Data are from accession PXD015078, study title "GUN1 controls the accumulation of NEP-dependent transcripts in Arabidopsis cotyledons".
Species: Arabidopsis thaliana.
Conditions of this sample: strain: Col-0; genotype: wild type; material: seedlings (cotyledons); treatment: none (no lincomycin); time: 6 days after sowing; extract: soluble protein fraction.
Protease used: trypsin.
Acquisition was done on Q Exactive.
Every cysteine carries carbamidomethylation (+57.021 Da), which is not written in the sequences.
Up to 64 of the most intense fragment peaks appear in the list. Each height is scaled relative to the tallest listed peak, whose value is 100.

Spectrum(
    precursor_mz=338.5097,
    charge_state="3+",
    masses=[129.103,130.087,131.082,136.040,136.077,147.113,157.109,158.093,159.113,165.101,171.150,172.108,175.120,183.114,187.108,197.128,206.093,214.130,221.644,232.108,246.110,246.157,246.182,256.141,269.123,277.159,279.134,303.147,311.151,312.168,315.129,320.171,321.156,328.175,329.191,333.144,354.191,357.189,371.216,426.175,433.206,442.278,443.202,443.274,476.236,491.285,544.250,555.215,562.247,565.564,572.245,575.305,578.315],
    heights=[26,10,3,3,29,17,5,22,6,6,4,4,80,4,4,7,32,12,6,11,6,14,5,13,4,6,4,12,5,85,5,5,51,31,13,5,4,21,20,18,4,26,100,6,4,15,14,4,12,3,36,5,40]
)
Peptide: KKGQYDM(+15.99)K (confidence 0.80)
Neutral mass: 1012.507 Da
Fragment annotation: y1 at 147.113, y4 at 572.245, y7²⁺ at 443.202, b2²⁺ at 129.103, b4 at 442.278, b4²⁺ at 221.644, y1-NH3 at 130.087, y4-NH3 at 555.215, Y immonium at 136.077